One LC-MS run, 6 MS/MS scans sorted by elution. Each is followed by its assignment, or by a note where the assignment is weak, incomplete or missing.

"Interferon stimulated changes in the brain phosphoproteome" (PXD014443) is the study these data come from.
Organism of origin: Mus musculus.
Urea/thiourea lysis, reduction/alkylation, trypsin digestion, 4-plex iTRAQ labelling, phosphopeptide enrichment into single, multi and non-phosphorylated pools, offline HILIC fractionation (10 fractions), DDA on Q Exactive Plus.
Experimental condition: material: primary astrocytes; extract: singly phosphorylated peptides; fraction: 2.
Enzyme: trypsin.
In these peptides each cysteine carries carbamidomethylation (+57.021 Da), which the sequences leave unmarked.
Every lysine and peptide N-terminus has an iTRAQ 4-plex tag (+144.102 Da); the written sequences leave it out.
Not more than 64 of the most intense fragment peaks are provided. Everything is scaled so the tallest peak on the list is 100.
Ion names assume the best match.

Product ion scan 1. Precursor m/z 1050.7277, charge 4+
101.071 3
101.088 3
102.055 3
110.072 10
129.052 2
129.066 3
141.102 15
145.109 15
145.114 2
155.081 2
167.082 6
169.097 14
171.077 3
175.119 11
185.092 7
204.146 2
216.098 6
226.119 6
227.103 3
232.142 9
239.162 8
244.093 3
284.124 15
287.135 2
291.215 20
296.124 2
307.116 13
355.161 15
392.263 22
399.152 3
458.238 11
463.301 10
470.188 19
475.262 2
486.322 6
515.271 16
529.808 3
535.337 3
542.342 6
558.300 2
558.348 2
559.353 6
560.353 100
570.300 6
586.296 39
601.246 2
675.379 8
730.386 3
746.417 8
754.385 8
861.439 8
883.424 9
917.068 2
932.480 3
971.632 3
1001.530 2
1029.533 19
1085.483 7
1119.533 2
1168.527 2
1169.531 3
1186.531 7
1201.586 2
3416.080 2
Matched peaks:
| m/z | ion |
|---|---|
| 291.215 | y_1 |
| 392.263 | y_2 |
| 463.301 | y_3 |
| 560.353 | y_4 |
| 675.379 | y_5 |
| 746.417 | y_6 |
| 861.439 | y_7 |
| 932.480 | y_8 |
| 1029.533 | y_9 |
| 515.271 | y_9^2+ |
| 1201.586 | y_11 |
| 232.142 | b_1 |
| 458.238 | b_3 |
| 586.296 | b_4 |
| 754.385 | b_6 |
| 883.424 | b_7 |
| 1085.483 | b_9 |
| 1186.531 | b_10 |
| 542.342 | y_4-H2O |
| 1168.527 | b_10-H2O |
| 204.146 | a_1 |
| 558.300 | a_4 |
| 129.066 | GA internal |
| 141.102 | PA-CO internal |
| 155.081 | GP internal |
| 167.082 | PS-H2O internal |
| 169.097 | PA internal |
| 185.092 | PS internal |
| 226.119 | QP internal |
| 227.103 | PE internal |
| 244.093 | AGD internal |
| 284.124 | DPA internal |
| 355.161 | PEQ internal |
| 399.152 | DPAD internal |
| 470.188 | PADAD internal |
| 601.246 | PAESDT internal |
| 101.071 | imm Q |
| 102.055 | imm E |
| 110.072 | imm H |
| 145.109 | intact tag |
| 1169.531 | b_10-H2O iso1 |
Assignment: SPEQPAESDTPSELELSGHGPAAEAS(ph)GAAGDPADADPATK as its M+1 isotope
Assignment confidence: 35%
Alternative assignments: SPEQPAESDTPSELELS(ph)GHGPAAEASGAAGDPADADPATK as its M+1 isotope (confidence 30%); SPEQPAESDTPS(ph)ELELSGHGPAAEASGAAGDPADADPATK as its M+1 isotope (confidence 25%); anything else (confidence 10%)
Species: Mus musculus

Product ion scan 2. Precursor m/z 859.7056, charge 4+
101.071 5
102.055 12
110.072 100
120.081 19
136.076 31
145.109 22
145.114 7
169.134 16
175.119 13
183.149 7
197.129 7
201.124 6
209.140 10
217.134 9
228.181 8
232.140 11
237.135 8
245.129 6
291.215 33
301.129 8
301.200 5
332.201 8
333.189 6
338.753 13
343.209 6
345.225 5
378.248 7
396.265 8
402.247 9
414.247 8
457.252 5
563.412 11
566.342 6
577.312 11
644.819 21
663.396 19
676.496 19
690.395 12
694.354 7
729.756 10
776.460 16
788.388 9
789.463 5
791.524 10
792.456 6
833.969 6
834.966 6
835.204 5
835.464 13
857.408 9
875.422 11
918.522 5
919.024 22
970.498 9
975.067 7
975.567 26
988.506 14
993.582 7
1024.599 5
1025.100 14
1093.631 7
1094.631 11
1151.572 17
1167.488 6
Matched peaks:
| m/z | ion |
|---|---|
| 291.215 | y_1 |
| 563.412 | y_2 |
| 676.496 | y_3 |
| 338.753 | y_3^2+ |
| 791.524 | y_4 |
| 396.265 | y_4^2+ |
| 993.582 | y_6 |
| 1094.631 | y_7 |
| 776.460 | y_10^2+ |
| 833.969 | y_11^2+ |
| 919.024 | y_13^2+ |
| 975.567 | y_14^2+ |
| 1025.100 | y_15^2+ |
| 1093.631 | y_16^2+ |
| 232.140 | b_1 |
| 345.225 | b_2 |
| 414.247 | b_3-H3PO4 |
| 788.388 | b_7-H3PO4 |
| 875.422 | b_8-H3PO4 |
| 988.506 | b_9-H3PO4 |
| 1151.572 | b_10-H3PO4 |
| 644.819 | b_11-H3PO4^2+ |
| 694.354 | b_12-H3PO4^2+ |
| 834.966 | precursor-H3PO4^4+ |
| 201.124 | SL internal |
| 209.140 | HV-CO internal |
| 237.135 | HV internal |
| 301.129 | YH internal |
| 102.055 | imm E |
| 110.072 | imm H |
| 136.076 | imm Y |
| 145.109 | intact tag |
Assignment: SLS(ph)TSGESLYHVLGLDKNATSDDIKK as its M+1 isotope
Assignment confidence: 75%
Alternative assignments: SLSTS(ph)GESLYHVLGLDKNATSDDIKK as its M+1 isotope (confidence 10%); SLST(ph)SGESLYHVLGLDKNATSDDIKK as its M+1 isotope (confidence 10%)
Species: Mus musculus

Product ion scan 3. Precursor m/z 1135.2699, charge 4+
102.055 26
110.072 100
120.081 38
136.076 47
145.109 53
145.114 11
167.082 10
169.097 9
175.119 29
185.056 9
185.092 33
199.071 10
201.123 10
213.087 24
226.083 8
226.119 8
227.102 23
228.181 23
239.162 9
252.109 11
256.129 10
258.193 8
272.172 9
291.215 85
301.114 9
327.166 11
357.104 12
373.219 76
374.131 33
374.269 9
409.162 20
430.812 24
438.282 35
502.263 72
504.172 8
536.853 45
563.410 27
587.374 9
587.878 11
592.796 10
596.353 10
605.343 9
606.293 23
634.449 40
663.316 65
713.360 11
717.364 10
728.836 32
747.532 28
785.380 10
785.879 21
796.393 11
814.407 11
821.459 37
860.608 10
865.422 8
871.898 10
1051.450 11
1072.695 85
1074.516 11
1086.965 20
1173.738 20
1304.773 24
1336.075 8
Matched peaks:
| m/z | ion |
|---|---|
| 291.215 | y_1 |
| 563.410 | y_2 |
| 634.449 | y_3 |
| 747.532 | y_4 |
| 374.269 | y_4^2+ |
| 860.608 | y_5 |
| 430.812 | y_5^2+ |
| 1072.695 | y_7 |
| 536.853 | y_7^2+ |
| 1173.738 | y_8 |
| 587.374 | y_8^2+ |
| 1304.773 | y_9 |
| 258.193 | b_1 |
| 373.219 | b_2 |
| 502.263 | b_3 |
| 713.360 | b_5 |
| 814.407 | b_6 |
| 1074.516 | b_8 |
| 606.293 | b_9^2+ |
| 663.316 | b_10^2+ |
| 728.836 | b_11^2+ |
| 785.380 | b_12^2+ |
| 796.393 | b_6-H2O |
| 185.092 | PD-CO internal |
| 213.087 | PD internal |
| 227.102 | EP internal |
| 252.109 | HN internal |
| 301.114 | EGN internal |
| 102.055 | imm E |
| 110.072 | imm H |
| 136.076 | imm Y |
| 145.109 | intact tag |
| 587.878 | y_8^2+ iso1 |
| 785.879 | b_12^2+ iso1 |
Assignment: IDEPNTPYHNMIGDDEDAYS(ph)DSEGNEVMTPDILAKK as its M+2 isotope
Assignment confidence: 35%
Alternative assignments: IDEPNTPYHNMIGDDEDAYSDS(ph)EGNEVMTPDILAKK as its M+2 isotope (confidence 30%); IDEPNTPYHNMIGDDEDAY(ph)SDSEGNEVMTPDILAKK as its M+2 isotope (confidence 30%)

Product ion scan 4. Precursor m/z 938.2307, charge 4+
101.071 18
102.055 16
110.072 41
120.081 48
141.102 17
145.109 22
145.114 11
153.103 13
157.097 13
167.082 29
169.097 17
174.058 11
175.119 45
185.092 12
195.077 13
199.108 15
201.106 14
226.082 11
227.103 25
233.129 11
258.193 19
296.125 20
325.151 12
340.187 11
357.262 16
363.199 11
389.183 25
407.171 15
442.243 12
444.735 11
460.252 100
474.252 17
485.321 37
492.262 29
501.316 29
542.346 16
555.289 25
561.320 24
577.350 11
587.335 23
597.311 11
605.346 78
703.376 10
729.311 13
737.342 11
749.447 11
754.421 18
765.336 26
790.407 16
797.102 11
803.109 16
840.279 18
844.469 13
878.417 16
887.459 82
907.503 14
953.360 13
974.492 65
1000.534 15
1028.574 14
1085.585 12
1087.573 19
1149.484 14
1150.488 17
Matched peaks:
| m/z | ion |
|---|---|
| 175.119 | y_1 |
| 501.316 | y_4 |
| 703.376 | y_6 |
| 790.407 | y_7 |
| 887.459 | y_8 |
| 974.492 | y_9 |
| 1087.573 | y_10 |
| 258.193 | b_1 |
| 357.262 | b_2 |
| 485.321 | b_3 |
| 542.346 | b_4 |
| 754.421 | b_6 |
| 749.447 | b_12^2+ |
| 340.187 | PEI internal |
| 101.071 | imm Q |
| 102.055 | imm E |
| 145.109 | intact tag |
Assignment: LVQGPDSTGILKAEDLENVS(ph)PEISPSSDNIVR as its M+2 isotope
Assignment confidence: 40%
Alternative assignments: LVQGPDSTGILKAEDLEN(deam)VS(ph)PEISPSSDNIVR as its M+1 isotope (confidence 25%); LVQGPDS(ph)TGILKAEDLENVSPEISPSSDNIVR as its M+2 isotope (confidence 10%); LVQGPDST(ph)GILKAEDLENVSPEISPSSDNIVR as its M+2 isotope (confidence 5%)
Species: Mus musculus

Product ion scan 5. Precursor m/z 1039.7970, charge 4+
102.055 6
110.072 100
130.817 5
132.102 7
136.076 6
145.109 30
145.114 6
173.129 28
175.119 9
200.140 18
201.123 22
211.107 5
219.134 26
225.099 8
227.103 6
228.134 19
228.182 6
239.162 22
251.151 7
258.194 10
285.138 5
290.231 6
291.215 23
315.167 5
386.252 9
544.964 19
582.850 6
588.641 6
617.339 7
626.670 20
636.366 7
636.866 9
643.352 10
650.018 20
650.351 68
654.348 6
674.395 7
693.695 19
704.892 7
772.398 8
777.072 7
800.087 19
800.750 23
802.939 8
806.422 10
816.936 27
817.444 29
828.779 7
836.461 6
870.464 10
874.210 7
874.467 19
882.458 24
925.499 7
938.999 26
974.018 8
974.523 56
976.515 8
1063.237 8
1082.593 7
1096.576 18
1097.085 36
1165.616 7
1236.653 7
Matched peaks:
| m/z | ion |
|---|---|
| 132.102 | y_1 |
| 219.134 | y_2 |
| 258.194 | b_1 |
| 386.252 | b_2 |
| 643.352 | b_4 |
| 772.398 | b_5 |
| 636.366 | b_8^2+ |
| 704.892 | b_9^2+ |
| 816.936 | b_11^2+ |
| 544.964 | b_11^3+ |
| 882.458 | b_12^2+ |
| 588.641 | b_12^3+ |
| 938.999 | b_13^2+ |
| 974.523 | b_14^2+ |
| 650.018 | b_14^3+ |
| 693.695 | b_15^3+ |
| 1096.576 | b_16^2+ |
| 777.072 | b_17^3+ |
| 201.123 | y_2-H2O |
| 200.140 | LN-CO internal |
| 225.099 | HS internal |
| 227.103 | PE internal |
| 228.134 | LN internal |
| 251.151 | IH internal |
| 315.167 | TVN internal |
| 654.348 | PETVNL internal |
| 102.055 | imm E |
| 110.072 | imm H |
| 145.109 | intact tag |
| 636.866 | b_8^2+ iso1 |
| 650.351 | b_14^3+ iso1 |
| 817.444 | b_11^2+ iso1 |
| 1097.085 | b_16^2+ iso1 |
Assignment: LQQEELNKHSHMIAMIHSLSGGKIS(ph)PETVNLSI as its M+2 isotope
Assignment confidence: 55%
Alternative assignments: LQQEELNKHSHMIAMIHSLSGGKISPET(ph)VNLSI as its M+2 isotope (confidence 10%); LQQEELNKHSHMIAMIHSLS(ph)GGKISPETVNLSI as its M+2 isotope (confidence 10%); LQQEELNKHSHMIAMIHS(ph)LSGGKISPETVNLSI as its M+2 isotope (confidence 10%); anything else (confidence 15%)
Species: Mus musculus

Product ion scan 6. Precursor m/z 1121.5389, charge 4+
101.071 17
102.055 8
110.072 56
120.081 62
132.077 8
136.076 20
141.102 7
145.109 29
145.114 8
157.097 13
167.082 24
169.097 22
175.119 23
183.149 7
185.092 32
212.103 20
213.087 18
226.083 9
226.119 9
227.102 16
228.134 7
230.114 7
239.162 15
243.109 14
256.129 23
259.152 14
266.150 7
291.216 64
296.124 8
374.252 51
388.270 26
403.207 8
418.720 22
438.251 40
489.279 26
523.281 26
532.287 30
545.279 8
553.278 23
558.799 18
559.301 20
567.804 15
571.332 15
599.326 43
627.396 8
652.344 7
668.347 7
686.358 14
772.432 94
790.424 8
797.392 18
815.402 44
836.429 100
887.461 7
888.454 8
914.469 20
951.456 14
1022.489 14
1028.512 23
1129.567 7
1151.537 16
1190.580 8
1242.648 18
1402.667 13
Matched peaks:
| m/z | ion |
|---|---|
| 291.216 | y_1 |
| 438.251 | y_2 |
| 553.278 | y_3 |
| 652.344 | y_4 |
| 836.429 | y_6 |
| 418.720 | y_6^2+ |
| 951.456 | y_7 |
| 1022.489 | y_8 |
| 1151.537 | y_9 |
| 259.152 | b_1 |
| 403.207 | b_3 |
| 599.326 | b_5 |
| 686.358 | b_6 |
| 815.402 | b_7 |
| 914.469 | b_8 |
| 1028.512 | b_9 |
| 1129.567 | b_10 |
| 374.252 | y_2-CH4SO |
| 489.279 | y_3-CH4SO |
| 772.432 | y_6-CH4SO |
| 887.461 | y_7-CH4SO |
| 668.347 | b_6-H2O |
| 797.392 | b_7-H2O |
| 1402.667 | b_13-H3PO4 |
| 571.332 | a_5 |
| 157.097 | PS-CO internal |
| 167.082 | PS-H2O internal |
| 185.092 | PS internal |
| 212.103 | QT-H2O internal |
| 213.087 | DP internal |
| 227.102 | PE internal |
| 228.134 | LN internal |
| 230.114 | QT internal |
| 243.109 | NQ internal |
| 101.071 | imm Q |
| 102.055 | imm E |
| 120.081 | imm F |
| 145.109 | intact tag |
Assignment: NSGPVSEVNTGFS(ph)PEVKEELNGSFLNQTEADPSVDM(ox)K as its M+2 isotope
Assignment confidence: 45%
Alternative assignments: NSGPVSEVNTGFS(ph)PEVKEELN(deam)GSFLNQTEADPSVDM(ox)K as its M+1 isotope (confidence 25%); NSGPVSEVNTGFS(ph)PEVKEELNGSFLN(deam)QTEADPSVDM(ox)K as its M+1 isotope (confidence 5%); anything else (confidence 25%)